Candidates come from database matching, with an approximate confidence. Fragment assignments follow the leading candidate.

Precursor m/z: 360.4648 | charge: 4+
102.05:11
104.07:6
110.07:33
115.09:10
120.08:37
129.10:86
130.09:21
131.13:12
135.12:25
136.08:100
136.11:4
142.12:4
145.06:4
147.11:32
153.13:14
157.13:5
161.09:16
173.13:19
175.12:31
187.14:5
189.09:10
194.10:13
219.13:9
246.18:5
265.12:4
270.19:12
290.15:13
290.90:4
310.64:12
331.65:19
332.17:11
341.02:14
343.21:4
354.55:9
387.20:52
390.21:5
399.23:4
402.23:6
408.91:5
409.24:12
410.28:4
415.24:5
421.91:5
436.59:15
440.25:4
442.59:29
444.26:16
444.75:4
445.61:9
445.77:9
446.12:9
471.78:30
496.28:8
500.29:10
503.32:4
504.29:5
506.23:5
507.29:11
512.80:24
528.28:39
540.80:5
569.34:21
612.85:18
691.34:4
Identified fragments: 129.10 is y1-H2O+; 110.07 is H immonium; 147.11 is y1+; 442.59 is y11+++; 512.80 is y8++; 569.34 is y9++; 130.09 is y1-NH3+; 612.85 is y10++; 102.05 is E immonium; 408.91 is y10+++; 187.14 is a2+; 246.18 is y2+; 503.32 is y4+
First choice: ITSLHREVEKVK, 99%
Modifications: none; Monoisotopic mass: 1437.8304 Da; Precursor mass error: -0.2 ppm; Backbone bonds with an ion: 7 of 11; Protein's organism: Homo sapiens; Neutral mass: 1437.830 Da

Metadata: Organism: Homo sapiens. Protease: trypsin. Peptides were fragmented with HCD.